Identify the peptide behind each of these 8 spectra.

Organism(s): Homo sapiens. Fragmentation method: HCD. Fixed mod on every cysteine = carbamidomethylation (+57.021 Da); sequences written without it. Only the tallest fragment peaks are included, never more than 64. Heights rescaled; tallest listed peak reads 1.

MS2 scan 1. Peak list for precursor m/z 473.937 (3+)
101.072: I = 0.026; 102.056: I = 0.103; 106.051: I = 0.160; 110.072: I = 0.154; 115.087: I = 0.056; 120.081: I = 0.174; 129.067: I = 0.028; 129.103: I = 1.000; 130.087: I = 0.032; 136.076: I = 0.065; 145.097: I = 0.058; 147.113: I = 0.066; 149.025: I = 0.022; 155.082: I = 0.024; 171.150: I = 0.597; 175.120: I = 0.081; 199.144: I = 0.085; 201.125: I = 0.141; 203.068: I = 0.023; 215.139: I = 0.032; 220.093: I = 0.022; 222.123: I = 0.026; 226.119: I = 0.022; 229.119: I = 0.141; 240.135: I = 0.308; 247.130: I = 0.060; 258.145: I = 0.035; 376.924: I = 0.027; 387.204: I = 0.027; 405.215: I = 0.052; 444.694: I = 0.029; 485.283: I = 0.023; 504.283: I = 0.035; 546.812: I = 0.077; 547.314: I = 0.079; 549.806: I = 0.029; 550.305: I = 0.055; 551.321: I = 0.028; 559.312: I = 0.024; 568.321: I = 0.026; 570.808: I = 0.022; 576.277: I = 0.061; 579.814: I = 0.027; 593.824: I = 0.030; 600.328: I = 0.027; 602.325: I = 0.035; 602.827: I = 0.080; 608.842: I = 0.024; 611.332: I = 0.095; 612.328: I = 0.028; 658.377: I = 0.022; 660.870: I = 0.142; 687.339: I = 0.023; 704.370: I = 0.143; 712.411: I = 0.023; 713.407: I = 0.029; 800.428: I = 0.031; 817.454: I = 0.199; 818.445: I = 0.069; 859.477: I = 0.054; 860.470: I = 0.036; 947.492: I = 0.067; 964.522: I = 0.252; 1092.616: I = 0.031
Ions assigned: y1 at 106.051, y2 at 220.093, y5 at 576.277, y6 at 704.370, y7 at 817.454, y8 at 964.522, y9 at 1092.616, y9²⁺ at 546.812, y10²⁺ at 611.332, y11²⁺ at 660.870, b2 at 199.144, y2-NH3 at 203.068, y6-NH3 at 687.339, y7-NH3 at 800.428, y8-NH3 at 947.492, y10-H2O²⁺ at 602.325, a2 at 171.150, internal VE-CO at 201.125, internal VE at 229.119, internal EK-H2O at 240.135, internal EK at 258.145, internal EKF-H2O at 387.204, internal EKF at 405.215, internal KRAE at 485.283, internal VEKF at 504.283, imm(E) at 102.056, imm(F) at 120.081, y9²⁺ M+1 at 547.314
Candidates, best first:
* VVEKFLKRAENS, secure
Theoretical neutral mass: 1418.7882 Da; Protein match: Interleukin-8 (CXCL8, P10145); Location: 88-99; Organism: Homo sapiens

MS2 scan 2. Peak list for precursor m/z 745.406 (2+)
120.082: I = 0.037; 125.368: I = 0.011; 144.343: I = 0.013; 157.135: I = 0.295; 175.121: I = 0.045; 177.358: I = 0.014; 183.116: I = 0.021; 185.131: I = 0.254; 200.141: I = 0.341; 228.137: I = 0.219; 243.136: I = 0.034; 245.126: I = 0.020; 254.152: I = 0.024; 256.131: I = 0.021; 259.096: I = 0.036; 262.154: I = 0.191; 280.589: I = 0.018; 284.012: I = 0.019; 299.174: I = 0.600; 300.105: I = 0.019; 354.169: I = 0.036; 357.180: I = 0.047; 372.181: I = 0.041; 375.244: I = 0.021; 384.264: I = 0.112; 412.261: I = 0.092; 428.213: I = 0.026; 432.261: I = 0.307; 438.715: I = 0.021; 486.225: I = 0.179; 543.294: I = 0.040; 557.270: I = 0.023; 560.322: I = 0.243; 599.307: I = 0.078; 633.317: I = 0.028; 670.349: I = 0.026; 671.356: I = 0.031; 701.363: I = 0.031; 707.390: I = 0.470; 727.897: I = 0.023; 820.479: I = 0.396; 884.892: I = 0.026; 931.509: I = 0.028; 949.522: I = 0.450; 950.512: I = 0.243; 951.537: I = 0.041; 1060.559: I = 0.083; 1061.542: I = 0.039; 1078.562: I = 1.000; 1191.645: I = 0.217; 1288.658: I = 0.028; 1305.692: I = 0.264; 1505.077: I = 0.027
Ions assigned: y1 at 175.121, y2 at 262.154, y3 at 375.244, y4 at 432.261, y5 at 560.322, y6 at 707.390, y7 at 820.479, y8 at 949.522, y9 at 1078.562, y10 at 1191.645, y11 at 1305.692, b2 at 185.131, b3 at 299.174, b4 at 412.261, b6 at 670.349, y2-NH3 at 245.126, y5-NH3 at 543.294, y8-H2O at 931.509, y9-H2O at 1060.559, y9-NH3 at 1061.542, y11-NH3 at 1288.658, a2 at 157.135, a4 at 384.264, internal IN-CO at 200.141, internal IN at 228.137, internal IE at 243.136, internal EE at 259.096, internal IEE-H2O at 354.169, internal NIE at 357.180, internal IEE at 372.181, internal NIEE at 486.225, imm(F) at 120.082
Candidates, best first:
* AINIEELFQGISR, secure
Theoretical neutral mass: 1488.7936 Da; Protein match: Ras-related protein Rab-31 (RAB31, Q13636); Location: 153-165; Organism: Homo sapiens

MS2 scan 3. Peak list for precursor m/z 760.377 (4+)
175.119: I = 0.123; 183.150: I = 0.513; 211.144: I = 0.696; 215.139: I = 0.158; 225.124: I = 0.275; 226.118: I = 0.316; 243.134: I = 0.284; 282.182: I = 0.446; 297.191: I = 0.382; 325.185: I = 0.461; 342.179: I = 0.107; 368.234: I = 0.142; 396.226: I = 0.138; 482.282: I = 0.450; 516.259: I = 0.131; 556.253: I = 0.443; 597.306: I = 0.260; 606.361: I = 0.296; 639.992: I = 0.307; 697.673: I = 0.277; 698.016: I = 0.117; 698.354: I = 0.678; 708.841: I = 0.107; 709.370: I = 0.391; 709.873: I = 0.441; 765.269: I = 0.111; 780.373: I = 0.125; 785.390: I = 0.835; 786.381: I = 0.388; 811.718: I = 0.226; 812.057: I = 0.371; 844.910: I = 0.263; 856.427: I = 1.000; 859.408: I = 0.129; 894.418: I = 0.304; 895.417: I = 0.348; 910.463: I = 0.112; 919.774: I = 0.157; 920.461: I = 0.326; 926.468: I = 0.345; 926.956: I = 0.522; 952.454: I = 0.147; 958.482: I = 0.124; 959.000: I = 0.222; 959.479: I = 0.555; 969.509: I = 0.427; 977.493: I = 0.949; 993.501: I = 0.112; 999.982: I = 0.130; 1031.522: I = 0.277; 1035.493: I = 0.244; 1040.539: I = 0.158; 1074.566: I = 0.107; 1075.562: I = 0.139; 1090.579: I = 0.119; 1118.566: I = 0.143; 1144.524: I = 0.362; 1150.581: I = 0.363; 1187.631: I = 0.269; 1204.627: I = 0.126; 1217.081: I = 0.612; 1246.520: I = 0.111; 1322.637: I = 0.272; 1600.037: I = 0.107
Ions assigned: y1 at 175.119, y4 at 482.282, y5 at 597.306, y6 at 698.354, y7 at 785.390, y8 at 856.427, y9 at 969.509, y10 at 1040.539, y11 at 1187.631, y22²⁺ at 1217.081, y22³⁺ at 811.718, y26³⁺ at 919.774, b2 at 211.144, b3 at 282.182, b7 at 606.361, b17²⁺ at 844.910, b19²⁺ at 999.982, b20²⁺ at 1035.493, y17-H2O²⁺ at 926.956, b12-H2O at 1150.581, b22-H2O²⁺ at 1118.566, a2 at 183.150, internal PAG at 226.118, internal PAGV at 325.185, y22³⁺ M+1 at 812.057
Candidates, best first:
* PLAPAGVPCAFSPHSQAYFALASTDGHLR, probable
Theoretical neutral mass: 3037.4869 Da; Protein match: WD repeat-containing protein 43 (WDR43, Q15061); Location: 11-39; Organism: Homo sapiens

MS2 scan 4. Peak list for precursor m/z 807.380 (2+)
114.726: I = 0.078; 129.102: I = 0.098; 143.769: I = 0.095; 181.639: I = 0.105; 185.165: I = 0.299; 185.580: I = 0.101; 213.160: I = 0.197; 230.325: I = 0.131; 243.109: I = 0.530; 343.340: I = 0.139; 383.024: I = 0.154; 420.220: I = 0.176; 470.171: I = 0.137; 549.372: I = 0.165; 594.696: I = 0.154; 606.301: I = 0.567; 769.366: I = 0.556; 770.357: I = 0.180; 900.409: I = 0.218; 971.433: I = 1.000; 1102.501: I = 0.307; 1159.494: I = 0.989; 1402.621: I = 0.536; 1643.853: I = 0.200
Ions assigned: y4 at 420.220, y5 at 606.301, y6 at 769.366, y7 at 900.409, y8 at 971.433, y9 at 1102.501, y10 at 1159.494, b2 at 213.160, a2 at 185.165, internal NQ at 243.109
Candidates, best first:
* VINQGMAMYWGTSR, secure
Theoretical neutral mass: 1612.7490 Da

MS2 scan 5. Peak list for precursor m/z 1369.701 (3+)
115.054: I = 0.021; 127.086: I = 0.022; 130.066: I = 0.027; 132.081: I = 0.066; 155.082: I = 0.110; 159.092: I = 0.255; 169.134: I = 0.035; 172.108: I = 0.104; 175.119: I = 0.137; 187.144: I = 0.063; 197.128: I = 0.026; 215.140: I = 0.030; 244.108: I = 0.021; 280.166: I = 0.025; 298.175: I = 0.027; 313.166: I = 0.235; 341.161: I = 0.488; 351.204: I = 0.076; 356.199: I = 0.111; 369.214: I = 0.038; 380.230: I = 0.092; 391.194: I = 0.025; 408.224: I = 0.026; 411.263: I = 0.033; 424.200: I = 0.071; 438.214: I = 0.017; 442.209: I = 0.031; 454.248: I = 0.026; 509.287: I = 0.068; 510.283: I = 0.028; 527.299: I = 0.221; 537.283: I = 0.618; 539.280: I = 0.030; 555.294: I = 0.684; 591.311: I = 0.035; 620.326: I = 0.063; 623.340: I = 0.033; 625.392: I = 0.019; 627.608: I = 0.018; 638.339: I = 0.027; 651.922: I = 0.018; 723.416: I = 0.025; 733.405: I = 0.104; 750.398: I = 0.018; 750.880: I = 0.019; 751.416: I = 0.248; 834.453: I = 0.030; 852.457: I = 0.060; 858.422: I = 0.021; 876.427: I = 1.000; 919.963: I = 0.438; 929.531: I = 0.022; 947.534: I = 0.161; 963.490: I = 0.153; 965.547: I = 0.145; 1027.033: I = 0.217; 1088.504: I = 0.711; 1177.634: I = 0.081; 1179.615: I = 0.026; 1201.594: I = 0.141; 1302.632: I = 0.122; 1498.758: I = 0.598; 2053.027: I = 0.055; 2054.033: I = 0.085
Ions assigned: y1 at 175.119, y3 at 391.194, y5 at 591.311, y8 at 876.427, y10 at 1088.504, y11 at 1201.594, y12 at 1302.632, y17²⁺ at 919.963, y19 at 2053.027, y19²⁺ at 1027.033, b14 at 1498.758, y8-H2O at 858.422, precursor²⁺ at 2054.033, internal PG-CO at 127.086, internal PG at 155.082, internal PV-CO at 169.134, internal TI-CO at 187.144, internal PV at 197.128, internal TI at 215.140, internal GW at 244.108, internal PVT-H2O at 280.166, internal PVT at 298.175, internal PGW at 341.161, internal TLPG at 369.214, internal PVTL at 411.263, internal PGWP at 438.214, internal LPGW at 454.248, internal PGWPV at 537.283, internal PVTLPD at 623.340, imm(W) at 159.092
Candidates, best first:
* QTISCPEGLRLVGSEVGDRTLPGWPVTLPDPGMSLTDR, probable
Theoretical neutral mass: 4106.0565 Da; Protein match: Interferon regulatory factor 3 (IRF3, Q14653); Location: 218-255; Organism: Homo sapiens

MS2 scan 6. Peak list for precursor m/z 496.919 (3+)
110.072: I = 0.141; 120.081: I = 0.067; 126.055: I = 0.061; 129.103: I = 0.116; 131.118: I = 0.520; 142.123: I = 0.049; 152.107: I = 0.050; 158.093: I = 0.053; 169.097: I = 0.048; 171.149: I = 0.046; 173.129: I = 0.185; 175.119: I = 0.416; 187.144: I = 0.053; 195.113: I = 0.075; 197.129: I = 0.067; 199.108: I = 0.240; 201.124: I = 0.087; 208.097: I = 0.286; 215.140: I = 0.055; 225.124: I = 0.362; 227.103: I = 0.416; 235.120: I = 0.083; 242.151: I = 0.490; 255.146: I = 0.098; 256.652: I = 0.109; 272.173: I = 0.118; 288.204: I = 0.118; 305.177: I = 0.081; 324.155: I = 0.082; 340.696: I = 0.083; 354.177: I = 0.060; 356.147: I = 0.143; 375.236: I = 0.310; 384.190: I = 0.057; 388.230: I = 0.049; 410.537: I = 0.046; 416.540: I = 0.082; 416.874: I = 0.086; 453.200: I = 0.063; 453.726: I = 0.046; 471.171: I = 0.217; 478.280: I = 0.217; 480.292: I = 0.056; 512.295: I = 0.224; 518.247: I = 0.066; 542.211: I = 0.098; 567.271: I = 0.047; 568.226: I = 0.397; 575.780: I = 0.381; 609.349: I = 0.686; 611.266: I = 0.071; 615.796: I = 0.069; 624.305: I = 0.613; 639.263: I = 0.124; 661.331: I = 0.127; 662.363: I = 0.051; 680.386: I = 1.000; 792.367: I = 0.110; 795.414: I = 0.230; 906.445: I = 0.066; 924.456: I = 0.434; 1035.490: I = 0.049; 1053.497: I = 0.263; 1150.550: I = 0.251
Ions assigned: y1 at 175.119, y2 at 288.204, y3 at 375.236, y4 at 512.295, y4²⁺ at 256.652, y5 at 609.349, y5²⁺ at 305.177, y6 at 680.386, y6²⁺ at 340.696, y7 at 795.414, y8 at 924.456, y9 at 1053.497, y10 at 1150.550, y10²⁺ at 575.780, y10³⁺ at 384.190, y11²⁺ at 624.305, y11³⁺ at 416.540, b2 at 242.151, y1-NH3 at 158.093, y8-H2O at 906.445, y8-H2O²⁺ at 453.726, y9-H2O at 1035.490, y9-H2O²⁺ at 518.247, y10-NH3²⁺ at 567.271, y11-NH3²⁺ at 615.796, b2-NH3 at 225.124, internal AP at 169.097, internal SL-CO at 173.129, internal PP at 195.113, internal PE-CO at 199.108, internal SL at 201.124, internal PE at 227.103, internal PH at 235.120, internal PPE at 324.155, internal PEE at 356.147, internal PPEE at 453.200, internal PEED at 471.171, internal PEEDA at 542.211, internal PPEED at 568.226, internal PPEEDA at 639.263, imm(H) at 110.072, y11³⁺ M+1 at 416.874
Candidates, best first:
* LQPPEEDAPHSLR, secure
Theoretical neutral mass: 1487.7369 Da; Protein match: Interleukin-1 receptor-associated kinase-like 2 (IRAK2, O43187); Location: 154-166; Organism: Homo sapiens

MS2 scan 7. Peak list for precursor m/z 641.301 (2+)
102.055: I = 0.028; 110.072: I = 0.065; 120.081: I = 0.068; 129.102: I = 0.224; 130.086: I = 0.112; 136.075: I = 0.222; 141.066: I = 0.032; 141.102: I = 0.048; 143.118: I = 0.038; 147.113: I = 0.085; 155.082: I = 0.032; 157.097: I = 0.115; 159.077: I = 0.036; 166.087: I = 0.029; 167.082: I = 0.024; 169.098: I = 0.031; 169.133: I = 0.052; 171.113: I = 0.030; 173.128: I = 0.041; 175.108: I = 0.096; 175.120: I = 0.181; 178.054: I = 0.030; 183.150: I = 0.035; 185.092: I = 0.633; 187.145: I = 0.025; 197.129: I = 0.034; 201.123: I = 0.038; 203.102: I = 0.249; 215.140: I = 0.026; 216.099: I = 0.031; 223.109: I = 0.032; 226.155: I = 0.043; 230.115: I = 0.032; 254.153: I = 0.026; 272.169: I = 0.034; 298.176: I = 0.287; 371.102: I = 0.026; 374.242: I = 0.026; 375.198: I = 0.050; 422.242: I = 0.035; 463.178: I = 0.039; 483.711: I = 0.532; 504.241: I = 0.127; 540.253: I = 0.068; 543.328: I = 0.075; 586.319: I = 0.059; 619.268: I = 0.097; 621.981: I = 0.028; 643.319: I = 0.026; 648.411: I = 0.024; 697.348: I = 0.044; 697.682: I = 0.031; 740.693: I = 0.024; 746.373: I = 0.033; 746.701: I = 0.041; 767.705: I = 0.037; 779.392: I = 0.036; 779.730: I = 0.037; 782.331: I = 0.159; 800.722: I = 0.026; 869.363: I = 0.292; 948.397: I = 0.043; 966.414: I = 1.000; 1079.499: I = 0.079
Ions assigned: y1 at 175.120, y3 at 375.198, y4 at 504.241, y5 at 619.268, y6 at 782.331, y7 at 869.363, y8 at 966.414, y8²⁺ at 483.711, y9 at 1079.499, y9²⁺ at 540.253, b2 at 203.102, y8-H2O at 948.397, b2-H2O at 185.092, b3-H2O at 298.176, a2 at 175.108, internal TL-CO at 187.145, internal TL-H2O at 197.129, internal TL at 215.140, internal PSYD at 463.178, imm(E) at 102.055, imm(Y) at 136.075
Candidates, best first:
* TTLPSYDEAER, secure
Theoretical neutral mass: 1280.5885 Da; Protein match: NEDD4 family-interacting protein 1 (NDFIP1, Q9BT67); Location: 71-81; Organism: Homo sapiens

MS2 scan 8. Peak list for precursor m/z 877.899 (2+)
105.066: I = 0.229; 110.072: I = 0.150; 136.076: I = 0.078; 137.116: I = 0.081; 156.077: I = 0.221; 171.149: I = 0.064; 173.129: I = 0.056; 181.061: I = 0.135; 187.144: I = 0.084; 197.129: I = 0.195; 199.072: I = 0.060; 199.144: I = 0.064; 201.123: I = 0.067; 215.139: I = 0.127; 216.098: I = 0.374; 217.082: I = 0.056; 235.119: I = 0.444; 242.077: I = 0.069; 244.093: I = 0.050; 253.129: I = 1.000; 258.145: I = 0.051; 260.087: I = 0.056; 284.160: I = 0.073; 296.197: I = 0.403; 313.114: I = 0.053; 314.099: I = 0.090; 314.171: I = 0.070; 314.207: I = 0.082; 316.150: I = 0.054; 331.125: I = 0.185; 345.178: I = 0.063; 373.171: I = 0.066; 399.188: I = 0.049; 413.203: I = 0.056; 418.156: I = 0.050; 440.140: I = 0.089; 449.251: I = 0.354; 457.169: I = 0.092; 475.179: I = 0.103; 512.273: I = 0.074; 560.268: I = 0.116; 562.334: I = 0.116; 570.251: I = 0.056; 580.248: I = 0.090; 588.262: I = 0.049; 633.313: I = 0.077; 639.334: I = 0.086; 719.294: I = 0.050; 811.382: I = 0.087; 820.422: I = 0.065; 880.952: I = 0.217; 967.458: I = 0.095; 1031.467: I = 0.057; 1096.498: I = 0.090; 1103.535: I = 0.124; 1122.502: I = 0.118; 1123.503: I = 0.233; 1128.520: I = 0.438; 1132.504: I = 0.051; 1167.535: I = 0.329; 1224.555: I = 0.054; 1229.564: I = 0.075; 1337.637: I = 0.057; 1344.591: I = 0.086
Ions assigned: y1 at 156.077, y2 at 253.129, y4 at 449.251, y5 at 562.334, y7 at 820.422, y8 at 967.458, y9 at 1096.498, y10 at 1167.535, y12 at 1337.637, b2 at 216.098, b3 at 331.125, b4 at 418.156, b5 at 475.179, b6 at 588.262, y2-H2O at 235.119, y10-CH4SO at 1103.535, b2-NH3 at 199.072, b3-H2O at 313.114, b3-NH3 at 314.099, b5-H2O at 457.169, b6-H2O at 570.251, a6 at 560.268, internal PV at 197.129, internal DSG-H2O at 242.077, internal QD at 244.093, internal SGI at 258.145, internal DSG at 260.087, internal IAE at 314.171, internal DSGI at 373.171, imm(H) at 110.072
Candidates, best first:
* SQDSGIAEM[Oxidation]EELPVPH, secure
Theoretical neutral mass: 1753.7829 Da; Protein match: Phytanoyl-CoA hydroxylase-interacting protein-like (PHYHIPL, Q96FC7); Location: 39-54; Organism: Homo sapiens